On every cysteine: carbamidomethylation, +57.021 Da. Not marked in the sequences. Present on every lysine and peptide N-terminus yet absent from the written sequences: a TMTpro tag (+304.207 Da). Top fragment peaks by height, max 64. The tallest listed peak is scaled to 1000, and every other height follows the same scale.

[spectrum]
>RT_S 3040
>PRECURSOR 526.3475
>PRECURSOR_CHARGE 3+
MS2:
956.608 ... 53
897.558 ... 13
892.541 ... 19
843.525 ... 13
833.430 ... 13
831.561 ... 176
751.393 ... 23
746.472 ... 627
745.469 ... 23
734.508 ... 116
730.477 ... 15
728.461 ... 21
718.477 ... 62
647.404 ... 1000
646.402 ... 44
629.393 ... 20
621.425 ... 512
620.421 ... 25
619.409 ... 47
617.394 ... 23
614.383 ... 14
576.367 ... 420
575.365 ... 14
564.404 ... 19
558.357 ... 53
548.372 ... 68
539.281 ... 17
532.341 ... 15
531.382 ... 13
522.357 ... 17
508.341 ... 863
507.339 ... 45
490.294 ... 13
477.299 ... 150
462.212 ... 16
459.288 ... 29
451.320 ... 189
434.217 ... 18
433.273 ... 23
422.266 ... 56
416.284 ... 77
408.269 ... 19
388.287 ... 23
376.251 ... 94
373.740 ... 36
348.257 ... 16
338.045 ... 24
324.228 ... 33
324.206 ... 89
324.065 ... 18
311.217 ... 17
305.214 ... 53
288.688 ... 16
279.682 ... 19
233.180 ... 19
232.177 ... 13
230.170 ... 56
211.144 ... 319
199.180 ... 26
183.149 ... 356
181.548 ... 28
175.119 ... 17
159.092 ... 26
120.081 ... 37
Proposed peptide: ATVAVPLIGK
Match probability: 0.99
Also possible: n/a
Formula: C61[13C]14H131N13[15N]4O18
Precursor error: -0.2 ppm
Intensity explained: 85%
Backbone bonds with an ion: 9 of 9
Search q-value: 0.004
Peak annotations: 647.404 is b4; 508.341 is y2; 746.472 is b5; 621.425 is y3; 576.367 is b3; 183.149 is internal PL-CO; 211.144 is internal PL; 451.320 is y1; 831.561 is y5; 477.299 is b2; 734.508 is y4; 376.251 is b1; 416.284 is y5 2+; 548.372 is a3; 718.477 is a5; 305.214 is tag ion; 956.608 is b7; 558.357 is b3-H2O; 619.409 is a4; 324.228 is internal PLI; 459.288 is b2-H2O; 728.461 is b5-H2O; 629.393 is b4-H2O; 311.217 is y3 2+; 348.257 is a1; 843.525 is b6

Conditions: The sample is from Mus musculus. The sample: material: cerebellum; tmt mix: wild type and Fmr1 knockout. Cleaved with trypsin. Spectra from Orbitrap Eclipse, fragmentation method HCD.